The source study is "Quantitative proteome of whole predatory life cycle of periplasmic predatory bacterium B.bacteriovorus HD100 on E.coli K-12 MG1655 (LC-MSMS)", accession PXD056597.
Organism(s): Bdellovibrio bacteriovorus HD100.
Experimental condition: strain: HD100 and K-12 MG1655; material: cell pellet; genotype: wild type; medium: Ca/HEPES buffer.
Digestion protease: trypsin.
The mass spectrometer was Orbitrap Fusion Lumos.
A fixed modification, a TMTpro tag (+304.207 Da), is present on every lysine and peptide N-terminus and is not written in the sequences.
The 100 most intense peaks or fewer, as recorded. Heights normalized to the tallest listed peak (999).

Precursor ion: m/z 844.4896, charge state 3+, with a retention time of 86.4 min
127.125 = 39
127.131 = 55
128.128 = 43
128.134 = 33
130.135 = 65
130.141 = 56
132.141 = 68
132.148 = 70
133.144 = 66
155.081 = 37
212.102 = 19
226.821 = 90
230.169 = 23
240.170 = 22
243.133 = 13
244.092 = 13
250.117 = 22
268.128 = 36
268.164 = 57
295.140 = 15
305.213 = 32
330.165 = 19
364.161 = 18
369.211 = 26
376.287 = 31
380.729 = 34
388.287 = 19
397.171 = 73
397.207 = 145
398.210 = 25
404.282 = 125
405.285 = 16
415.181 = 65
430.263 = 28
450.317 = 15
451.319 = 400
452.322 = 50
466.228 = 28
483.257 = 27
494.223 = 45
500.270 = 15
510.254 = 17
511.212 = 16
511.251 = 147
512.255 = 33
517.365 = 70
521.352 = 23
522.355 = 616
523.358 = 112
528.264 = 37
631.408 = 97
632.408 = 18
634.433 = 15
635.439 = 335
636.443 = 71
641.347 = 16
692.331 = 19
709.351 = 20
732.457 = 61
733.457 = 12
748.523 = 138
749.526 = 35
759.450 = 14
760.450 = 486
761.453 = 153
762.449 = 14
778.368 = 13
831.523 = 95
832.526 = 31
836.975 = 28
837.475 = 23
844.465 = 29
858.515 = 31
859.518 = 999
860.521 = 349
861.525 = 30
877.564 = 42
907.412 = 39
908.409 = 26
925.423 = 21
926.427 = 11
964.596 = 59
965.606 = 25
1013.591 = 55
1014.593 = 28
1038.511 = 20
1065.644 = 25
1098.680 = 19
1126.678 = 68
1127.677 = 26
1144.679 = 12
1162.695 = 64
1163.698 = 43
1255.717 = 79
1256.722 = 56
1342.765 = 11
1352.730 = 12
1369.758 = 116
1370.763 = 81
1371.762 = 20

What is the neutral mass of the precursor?
In daltons, 2530.447, from (m/z − 1.00728) × 3.

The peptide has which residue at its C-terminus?
It is lysine (K).

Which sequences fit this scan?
{"VLNEVPGLENPTSELLAK": 0.99}

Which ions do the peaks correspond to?
127.125 tag reporter
127.131 tag reporter
128.128 tag reporter
128.134 tag reporter
130.135 tag reporter
130.141 tag reporter
132.141 tag reporter
132.148 tag reporter
133.144 tag reporter
155.081 int. PG
212.102 int. NP
243.133 int. LE
244.092 int. NE
268.164 int. PGL
305.213 whole tag
330.165 int. SEL
376.287 a(1)
397.207 int. PGLE
398.210 int. PGLE M+1
404.282 b(1)
405.285 b(1) M+1
415.181 int. PTSE
451.319 y(1)
452.322 y(1) M+1
511.251 int. PGLEN
512.255 int. PGLEN M+1
517.365 b(2)
522.355 y(2)
523.358 y(2) M+1
528.264 int. PTSEL
631.408 b(3)
632.408 b(3) M+1
635.439 y(3)
636.443 y(3) M+1
641.347 int. PTSELL
732.457 a(4)
733.457 a(4) M+1
748.523 y(4)
749.526 y(4) M+1
760.450 b(4)
761.453 b(4) M+1
762.449 b(4) M+2
831.523 a(5)
832.526 a(5) M+1
836.975 y(13)++
837.475 y(13)++ M+1
859.518 b(5)
860.521 b(5) M+1
861.525 b(5) M+2
877.564 y(5)
964.596 y(6)
965.606 y(6) M+1
1013.591 b(7)
1014.593 b(7) M+1
1065.644 y(7)
1098.680 a(8)
1126.678 b(8)
1127.677 b(8) M+1
1144.679 y(8)-H2O
1162.695 y(8)
1163.698 y(8) M+1
1255.717 b(9)
1256.722 b(9) M+1
1352.730 b(10)-NH3
1369.758 b(10)
1370.763 b(10) M+1
1371.762 b(10) M+2